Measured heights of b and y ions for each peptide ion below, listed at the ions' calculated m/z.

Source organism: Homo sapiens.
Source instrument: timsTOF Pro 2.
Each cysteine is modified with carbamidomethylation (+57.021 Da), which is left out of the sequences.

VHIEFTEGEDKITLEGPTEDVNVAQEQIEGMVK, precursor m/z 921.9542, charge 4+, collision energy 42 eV
237.1346 71 b2
246.1812 43 y2
350.2187 72 b3
434.2432 50 y4
479.2613 57 b4
531.2684 69 y9++
563.2858 47 y5
566.7870 50 y10++
626.3297 57 b5
676.3698 45 y6
699.8486 42 b12++
727.3774 33 b6
750.3724 52 b13++
780.3903 63 y14++
804.4284 48 y7
806.9145 71 b14++
856.4199 50 b7
871.4358 44 b15++
899.9465 46 b16++
913.4414 16 b8
933.4710 100 y8
972.4726 57 y18++
1042.4840 34 b9
1061.5295 96 y9
1063.5181 52 b19++
1121.0315 52 b20++
1132.5667 82 y10
1157.5110 48 b10
1170.5657 81 b21++
1200.6018 39 y22++
1227.5872 75 b22++
1231.6351 56 y11
1277.1213 31 b23++
1285.6060 57 b11
1312.6399 43 b24++
1345.6780 16 y12
1376.6692 36 b25++
1441.1906 49 b26++
1444.7465 43 y13
1505.2198 33 b27++
1559.7734 33 y14
1612.8217 50 b14

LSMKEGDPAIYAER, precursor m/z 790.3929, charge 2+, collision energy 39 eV
538.2620 93 y4
589.3014 100 b5
646.3229 58 b6
651.3461 85 y5
722.3832 80 y6
761.3498 93 b7
819.4359 82 y7
991.4843 92 y9
1042.5238 61 b10
1120.5270 28 y10
1248.6219 28 y11

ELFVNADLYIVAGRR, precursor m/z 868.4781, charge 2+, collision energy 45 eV
390.2024 25 b3
789.3777 48 b7
834.4944 100 y7
902.4618 33 b8
947.5785 44 y8
1062.6055 50 y9
1133.6426 50 y10
1277.6776 38 b11
1493.8223 35 y13

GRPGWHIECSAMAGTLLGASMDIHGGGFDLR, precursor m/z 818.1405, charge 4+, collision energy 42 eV
288.2030 46 y2
346.1748 54 b6++
402.7168 49 b7++
403.2299 34 y3
429.7145 49 y8++
467.2381 39 b8++
486.2565 32 y9++
543.7700 26 y10++
547.2534 37 b9++
550.2984 24 y4
554.2834 62 b5
590.7695 92 b10++
609.2902 37 y11++
626.2880 62 b11++
652.8062 59 y12++
664.3413 36 y6
688.3248 32 y13++
691.3423 54 b6
691.8082 97 b12++
716.8355 32 y14++
721.3628 100 y7
727.3268 56 b13++
755.8375 50 b14++
773.3776 50 y15++
804.4264 36 b7
806.3614 48 b15++
829.9196 14 y16++
858.4217 30 y8
862.9034 29 b16++
880.4434 45 y17++
908.9542 54 y18++
919.4454 44 b17++
933.4689 30 b8
944.4727 48 y19++
947.9562 31 b18++
971.5057 28 y9
1009.9930 46 y20++
1026.9907 49 b20++
1045.5115 44 y21++
1086.5327 50 y10
1089.0276 33 y22++
1093.4996 21 b9
1150.0244 23 b22++
1169.0428 47 y23++
1180.5316 20 b10
1217.5731 15 y11
1251.5687 19 b11
1304.6052 10 y12
1375.6423 22 y13
1382.6093 30 b12
1432.6638 24 y14
1545.7478 9 y15

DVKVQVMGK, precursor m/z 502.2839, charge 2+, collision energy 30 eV
335.1747 37 y3
343.1976 63 b3
434.2432 76 y4
442.2660 100 b4
562.3018 38 y5
570.3246 42 b5
661.3702 81 y6
669.3930 44 b6
789.4651 56 y7
857.4550 21 b8

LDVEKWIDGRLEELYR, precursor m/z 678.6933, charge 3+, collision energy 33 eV
229.1183 47 b2
328.1867 43 b3
457.2293 70 b4
518.2827 54 y8++
580.3090 68 y4
632.3383 62 y10++
663.3643 36 b11++
725.3779 87 y11++
727.8856 81 b12++
771.4036 57 b6
789.4254 47 y12++
848.9489 66 b14++
853.9467 52 y13++
903.4809 100 y14++
960.9943 68 y15++
999.5146 47 b8
1035.5582 18 y8
1263.6692 43 y10

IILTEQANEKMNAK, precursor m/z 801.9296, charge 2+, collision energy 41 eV
340.2595 67 b3
441.3072 100 b4
463.2333 69 y4
591.3283 49 y5
720.3709 51 y6
834.4138 94 y7
905.4509 71 y8
1012.5309 43 b9
1033.5095 83 y9
1162.5521 75 y10
1263.5997 48 y11
1271.6664 28 b11
1376.6838 9 y12
1456.7465 9 b13